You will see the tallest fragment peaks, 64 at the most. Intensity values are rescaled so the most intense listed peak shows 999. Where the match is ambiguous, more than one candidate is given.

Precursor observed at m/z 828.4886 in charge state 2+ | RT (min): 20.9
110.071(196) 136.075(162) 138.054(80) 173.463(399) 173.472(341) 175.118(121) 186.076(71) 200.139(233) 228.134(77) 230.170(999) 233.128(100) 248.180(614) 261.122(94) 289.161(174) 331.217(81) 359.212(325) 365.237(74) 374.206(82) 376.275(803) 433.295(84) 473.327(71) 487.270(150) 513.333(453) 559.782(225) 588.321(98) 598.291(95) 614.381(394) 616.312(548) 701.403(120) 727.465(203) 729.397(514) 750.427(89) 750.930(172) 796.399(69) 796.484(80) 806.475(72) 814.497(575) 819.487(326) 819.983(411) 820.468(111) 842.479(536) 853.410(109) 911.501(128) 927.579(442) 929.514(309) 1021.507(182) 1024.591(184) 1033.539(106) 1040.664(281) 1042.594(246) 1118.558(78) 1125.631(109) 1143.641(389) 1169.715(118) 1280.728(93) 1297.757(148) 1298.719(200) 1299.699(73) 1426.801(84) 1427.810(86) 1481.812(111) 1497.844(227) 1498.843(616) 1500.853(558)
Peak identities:
376.275	y1
513.333	y2
614.381	y3
727.465	y4
814.497	y5
927.579	y6
1040.664	y7
1169.715	y8
1297.757	y9
359.212	b1
487.270	b2
616.312	b3
729.397	b4
842.479	b5
929.514	b6
1042.594	b7
1143.641	b8
796.484	y5-H2O
911.501	b6-H2O
1024.591	b7-H2O
1125.631	b8-H2O
331.217	a1
588.321	a3
701.403	a4
819.487	p-H2O 2+
819.983	p-NH3 2+
110.071	imm(H)
230.170	tag ion
Proposed sequence: [TMT6plex]-EQEIISLTHK[TMT6plex] (confidence 99%)
Mods: a TMT 6/10/11-plex tag on the N-terminus and a TMT 6/10/11-plex tag on K10 | Formula: C68[13C]8H128N16[15N]2O22 | Monoisotopic mass: 1654.9660 Da | Precursor error: -2.0 ppm | Species: Chaetomium thermophilum | Order taken from the database: none

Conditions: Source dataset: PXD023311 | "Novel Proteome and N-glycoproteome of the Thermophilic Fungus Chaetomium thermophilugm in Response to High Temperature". Sample source (organism): Thermochaetoides thermophila. Recorded for this sample: strain: CGMCC 3.17990; material: mycelium; medium: CCM medium; time: 3 days growth; temperature: 30, 50 and 55 °C mixed in one TMT set; fraction: 18. Protease used: trypsin. Acquired on Q Exactive Plus with HCD.